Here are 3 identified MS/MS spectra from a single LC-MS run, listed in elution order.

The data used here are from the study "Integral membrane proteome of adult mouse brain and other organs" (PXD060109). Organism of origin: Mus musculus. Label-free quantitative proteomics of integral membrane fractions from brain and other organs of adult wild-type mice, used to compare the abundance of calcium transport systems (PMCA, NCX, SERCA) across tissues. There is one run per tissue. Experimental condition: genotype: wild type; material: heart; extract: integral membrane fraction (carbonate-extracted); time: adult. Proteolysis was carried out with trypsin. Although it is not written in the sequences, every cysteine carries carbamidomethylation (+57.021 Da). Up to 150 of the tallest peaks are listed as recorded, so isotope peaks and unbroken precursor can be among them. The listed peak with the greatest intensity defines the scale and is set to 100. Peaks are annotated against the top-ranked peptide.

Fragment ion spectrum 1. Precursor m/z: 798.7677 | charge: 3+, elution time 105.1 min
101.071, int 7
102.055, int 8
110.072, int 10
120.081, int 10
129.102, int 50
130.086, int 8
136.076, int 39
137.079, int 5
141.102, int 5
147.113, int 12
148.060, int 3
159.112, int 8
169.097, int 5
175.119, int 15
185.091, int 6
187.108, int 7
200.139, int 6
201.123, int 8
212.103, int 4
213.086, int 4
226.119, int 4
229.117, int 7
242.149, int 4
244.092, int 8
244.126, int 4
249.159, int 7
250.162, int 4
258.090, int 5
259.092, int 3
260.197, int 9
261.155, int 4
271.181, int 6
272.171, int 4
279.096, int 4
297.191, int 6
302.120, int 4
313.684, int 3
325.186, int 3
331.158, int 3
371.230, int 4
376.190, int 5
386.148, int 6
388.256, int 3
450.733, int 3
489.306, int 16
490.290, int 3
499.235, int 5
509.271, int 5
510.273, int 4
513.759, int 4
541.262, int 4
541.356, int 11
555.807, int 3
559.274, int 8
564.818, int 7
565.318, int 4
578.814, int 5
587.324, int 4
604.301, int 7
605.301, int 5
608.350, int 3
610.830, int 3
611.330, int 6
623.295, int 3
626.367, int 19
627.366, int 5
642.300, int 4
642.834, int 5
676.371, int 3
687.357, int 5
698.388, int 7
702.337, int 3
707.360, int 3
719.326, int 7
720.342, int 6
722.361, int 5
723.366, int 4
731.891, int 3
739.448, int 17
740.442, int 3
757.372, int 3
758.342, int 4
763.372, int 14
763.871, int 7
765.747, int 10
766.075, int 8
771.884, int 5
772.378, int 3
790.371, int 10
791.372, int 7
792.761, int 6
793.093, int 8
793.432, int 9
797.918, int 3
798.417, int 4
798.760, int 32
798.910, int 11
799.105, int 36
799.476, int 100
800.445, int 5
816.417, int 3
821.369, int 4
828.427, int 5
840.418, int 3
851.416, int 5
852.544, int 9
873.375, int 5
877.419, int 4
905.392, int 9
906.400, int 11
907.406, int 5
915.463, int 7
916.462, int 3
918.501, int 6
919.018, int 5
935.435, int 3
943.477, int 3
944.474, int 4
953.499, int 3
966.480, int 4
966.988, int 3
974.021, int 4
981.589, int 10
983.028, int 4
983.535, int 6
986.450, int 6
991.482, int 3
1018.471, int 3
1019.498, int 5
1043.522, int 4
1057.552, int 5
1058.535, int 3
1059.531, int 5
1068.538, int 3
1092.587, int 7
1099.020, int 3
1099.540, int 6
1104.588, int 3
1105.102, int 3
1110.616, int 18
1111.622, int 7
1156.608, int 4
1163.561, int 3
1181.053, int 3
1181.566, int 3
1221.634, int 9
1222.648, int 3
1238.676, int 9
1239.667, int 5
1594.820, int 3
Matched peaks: y1 +K = 147.11 | y2 +L = 260.20 | y3 +Q = 388.26 | y4 +T = 489.31 | y5 +H = 626.37 | y5++ = 313.68 | y6 +L = 739.45 | y7 +L = 852.54 | y8 +E = 981.59 | y9 +E = 1110.62 | y9++ = 555.81 | y10 +Q = 1238.68 | y11++ +L = 676.37 | y13 +DQ = 1594.82 | y15++ +KI = 918.50 | y16++ +E = 983.03 | y17+++ +K = 698.39 | y18++ +D = 1104.59 | y19+++ +S = 765.75 | b2 +VS = 187.11 | b5 +DKE = 559.27 | b6 +K = 687.36 | b7 +I = 800.45 | b8 +D = 915.46 | b9 +Q = 1043.52 | b10 +L = 1156.61 | b10++ = 578.81 | b11++ +Q = 642.83 | b12++ +E = 707.36 | b13++ +E = 771.88 | b14++ +L = 828.43 | b16++ +LH = 953.50 | y1-H2O = 129.10 | y1-NH3 = 130.09 | y3-NH3 = 371.23 | y5-H2O = 608.35 | y9-H2O = 1092.59 | y10-NH3 = 1221.63 | y10-H2O++ = 610.83 | y10-NH3++ = 611.33 | y12-NH3++ = 731.89 | y16-H2O++ = 974.02 | b2-H2O = 169.10 | b5-H2O = 541.26 | b9-NH3++ = 513.76 | b13-NH3++ = 763.37 | b18-NH3++ = 1059.53 | a2 = 159.11 | parent-H2O+++ = 792.76 | SDK internal = 331.16 | immonium Q = 101.07 | immonium E = 102.06 | immonium H = 110.07 | y5 isotope = 627.37 | b13-NH3++ isotope = 763.87 | y19+++ isotope = 766.08 | parent-H2O+++ isotope = 793.09 | parent-H2O+++ 2nd isotope = 793.43 | b8 isotope = 916.46 | y16++ isotope = 983.54 | y9 isotope = 1111.62 | y10-NH3 isotope = 1222.65
Rank 1: VSDKEKIDQLQEELLHTQLK
Est. probability: 99%
Backbone bonds with an ion: 19 of 19 | Observed mass: 2393.281 Da | Stretches of unproven order: none

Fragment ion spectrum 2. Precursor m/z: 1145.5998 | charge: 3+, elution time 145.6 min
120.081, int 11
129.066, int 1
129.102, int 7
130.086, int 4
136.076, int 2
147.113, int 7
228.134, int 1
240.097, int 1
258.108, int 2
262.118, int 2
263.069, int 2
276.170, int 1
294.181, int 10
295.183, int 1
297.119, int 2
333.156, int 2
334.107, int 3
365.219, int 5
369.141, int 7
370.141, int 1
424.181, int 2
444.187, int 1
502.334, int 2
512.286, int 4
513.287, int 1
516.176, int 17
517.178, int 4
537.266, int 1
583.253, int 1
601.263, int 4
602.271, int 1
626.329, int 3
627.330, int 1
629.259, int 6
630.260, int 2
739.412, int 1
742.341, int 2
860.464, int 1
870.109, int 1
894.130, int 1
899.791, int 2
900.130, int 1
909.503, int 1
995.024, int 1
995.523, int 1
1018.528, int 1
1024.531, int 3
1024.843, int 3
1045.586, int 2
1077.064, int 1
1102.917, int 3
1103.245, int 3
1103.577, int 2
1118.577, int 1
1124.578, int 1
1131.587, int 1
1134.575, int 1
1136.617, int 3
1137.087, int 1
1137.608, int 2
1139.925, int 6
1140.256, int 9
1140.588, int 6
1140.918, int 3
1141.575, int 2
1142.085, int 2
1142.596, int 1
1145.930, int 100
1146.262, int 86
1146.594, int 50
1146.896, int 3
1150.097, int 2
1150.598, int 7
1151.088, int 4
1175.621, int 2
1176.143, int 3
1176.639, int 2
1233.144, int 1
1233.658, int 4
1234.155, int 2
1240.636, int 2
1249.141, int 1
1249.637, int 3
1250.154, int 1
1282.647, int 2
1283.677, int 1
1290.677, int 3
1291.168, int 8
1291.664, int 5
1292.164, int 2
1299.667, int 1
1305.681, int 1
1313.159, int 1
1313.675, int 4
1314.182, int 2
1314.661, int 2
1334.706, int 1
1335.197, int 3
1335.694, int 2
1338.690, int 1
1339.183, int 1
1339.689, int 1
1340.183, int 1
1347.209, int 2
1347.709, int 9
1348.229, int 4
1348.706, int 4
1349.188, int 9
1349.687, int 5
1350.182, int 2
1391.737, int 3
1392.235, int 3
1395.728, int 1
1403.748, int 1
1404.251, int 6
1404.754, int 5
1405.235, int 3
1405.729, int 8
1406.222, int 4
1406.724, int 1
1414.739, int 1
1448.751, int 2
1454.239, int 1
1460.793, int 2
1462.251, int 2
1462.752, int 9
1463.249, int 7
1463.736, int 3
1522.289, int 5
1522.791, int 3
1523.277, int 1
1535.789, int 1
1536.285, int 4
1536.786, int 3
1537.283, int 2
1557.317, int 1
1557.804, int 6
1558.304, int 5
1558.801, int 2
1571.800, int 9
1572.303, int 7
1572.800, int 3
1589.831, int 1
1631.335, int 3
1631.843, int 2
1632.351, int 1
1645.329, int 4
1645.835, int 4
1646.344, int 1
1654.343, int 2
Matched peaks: y1 +K = 147.11 | y2 +F = 294.18 | y3 +A = 365.22 | y4 +F = 512.29 | y5 +N = 626.33 | y6 +L = 739.41 | y10 = 1136.62 | y11 +F = 1283.68 | b2 +EQ = 258.11 | b17++ = 995.02 | b19++ +YF = 1150.10 | b21++ +PT = 1249.14 | b22++ +Q = 1313.16 | b24++ +AL = 1405.24 | b25++ +N = 1462.25 | b26++ +F = 1535.79 | y1-H2O = 129.10 | y1-NH3 = 130.09 | y2-H2O = 276.17 | b2-H2O = 240.10 | b3-H2O = 297.12 | b4-H2O = 444.19 | b19-NH3++ = 1141.58 | b21-NH3++ = 1240.64 | parent-NH3+++ = 1139.93 | QGF internal = 333.16 | immonium F = 120.08 | immonium Y = 136.08 | y2 isotope = 295.18 | y4 isotope = 513.29 | y5 isotope = 627.33 | b17++ isotope = 995.52 | parent-NH3+++ isotope = 1140.26 | parent-NH3+++ 2nd isotope = 1140.59 | parent-NH3+++ 3rd isotope = 1140.92 | b19-NH3++ isotope = 1142.09 | b19-NH3++ 2nd isotope = 1142.60 | b21++ isotope = 1249.64 | b24++ isotope = 1405.73 | b24++ 2nd isotope = 1406.22 | b24++ 3rd isotope = 1406.72 | b26++ isotope = 1536.29 | b26++ 2nd isotope = 1536.79 | b26++ 3rd isotope = 1537.28
Rank 1: EQGFLSFWRGNLANVIRYFPTQALNFAFK
Est. probability: 90%
Backbone bonds with an ion: 12 of 28 | Observed mass: 3433.778 Da | Stretches of unproven order: E1-Q2, G3-R17, P20-T21

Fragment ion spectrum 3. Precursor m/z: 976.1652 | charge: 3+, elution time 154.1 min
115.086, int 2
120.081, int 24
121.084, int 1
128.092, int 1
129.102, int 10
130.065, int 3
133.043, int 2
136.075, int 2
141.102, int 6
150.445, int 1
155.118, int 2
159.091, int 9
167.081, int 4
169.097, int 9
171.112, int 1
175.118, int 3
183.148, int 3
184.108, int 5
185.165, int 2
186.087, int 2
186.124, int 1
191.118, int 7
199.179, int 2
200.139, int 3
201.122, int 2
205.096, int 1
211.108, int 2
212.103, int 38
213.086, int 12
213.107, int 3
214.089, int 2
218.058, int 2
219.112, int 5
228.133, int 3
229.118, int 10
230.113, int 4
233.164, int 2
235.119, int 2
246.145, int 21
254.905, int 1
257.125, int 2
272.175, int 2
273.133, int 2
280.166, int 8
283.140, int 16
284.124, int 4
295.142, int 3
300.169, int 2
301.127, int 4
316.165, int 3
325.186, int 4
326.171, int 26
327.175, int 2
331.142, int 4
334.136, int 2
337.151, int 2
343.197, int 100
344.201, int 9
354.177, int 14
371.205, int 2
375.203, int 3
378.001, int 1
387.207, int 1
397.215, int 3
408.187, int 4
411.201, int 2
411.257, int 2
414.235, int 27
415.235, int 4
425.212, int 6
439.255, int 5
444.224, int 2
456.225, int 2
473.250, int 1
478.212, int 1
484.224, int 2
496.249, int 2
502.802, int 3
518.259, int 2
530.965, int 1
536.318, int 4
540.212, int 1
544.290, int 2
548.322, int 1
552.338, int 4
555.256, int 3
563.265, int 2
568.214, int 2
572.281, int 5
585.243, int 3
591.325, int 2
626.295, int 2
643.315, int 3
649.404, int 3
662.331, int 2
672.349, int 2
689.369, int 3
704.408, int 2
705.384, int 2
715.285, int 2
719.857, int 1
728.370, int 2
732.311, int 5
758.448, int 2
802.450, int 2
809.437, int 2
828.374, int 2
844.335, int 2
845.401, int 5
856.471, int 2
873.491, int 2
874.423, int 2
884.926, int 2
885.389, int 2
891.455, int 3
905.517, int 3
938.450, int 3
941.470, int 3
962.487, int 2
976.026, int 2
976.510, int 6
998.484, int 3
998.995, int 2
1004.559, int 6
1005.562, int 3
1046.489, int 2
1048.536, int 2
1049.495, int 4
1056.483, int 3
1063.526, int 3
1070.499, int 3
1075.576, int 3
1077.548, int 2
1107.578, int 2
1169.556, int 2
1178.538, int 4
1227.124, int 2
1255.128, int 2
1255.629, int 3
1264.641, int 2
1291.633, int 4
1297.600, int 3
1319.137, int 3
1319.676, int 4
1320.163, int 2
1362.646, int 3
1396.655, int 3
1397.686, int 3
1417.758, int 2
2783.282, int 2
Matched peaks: y2 +NL = 246.15 | y3 +P = 343.20 | y4 +A = 414.24 | y12 = 1417.76 | b2 +AF = 219.11 | b3 +P = 316.17 | b4 +A = 387.21 | b6 +NA = 572.28 | b7 +A = 643.32 | y2-H2O = 228.13 | y2-NH3 = 229.12 | y3-H2O = 325.19 | y3-NH3 = 326.17 | b5-NH3 = 484.22 | b6-NH3 = 555.26 | b7-NH3 = 626.30 | a2 = 191.12 | a6 = 544.29 | PA-CO internal = 141.10 | PA internal = 169.10 | LG internal = 171.11 | PN-CO internal = 184.11 | AN internal = 186.09 | GF internal = 205.10 | PN internal = 212.10 | ANA internal = 257.13 | WI-CO internal = 272.18 | NW-CO internal = 273.13 | PAN internal = 283.14 | WI internal = 300.17 | NW internal = 301.13 | PANA internal = 354.18 | WIA internal = 371.21 | FLN internal = 375.20 | PANAA internal = 425.21 | CFLG internal = 478.21 | PANAAC internal = 585.24 | immonium F = 120.08 | immonium C(cam) = 133.04 | immonium W = 159.09 | immonium F isotope = 121.08 | PN internal isotope = 213.11 | y3-NH3 isotope = 327.18 | y3 isotope = 344.20 | y4 isotope = 415.24
Rank 1: AFPANAACFLGFEIAMKFLNWIAPNL
Est. probability: 90%
Backbone bonds with an ion: 9 of 25 | Observed mass: 2925.474 Da | Stretches of unproven order: A1-F2, N5-A6, C8-I14, A15-I22, N25-L26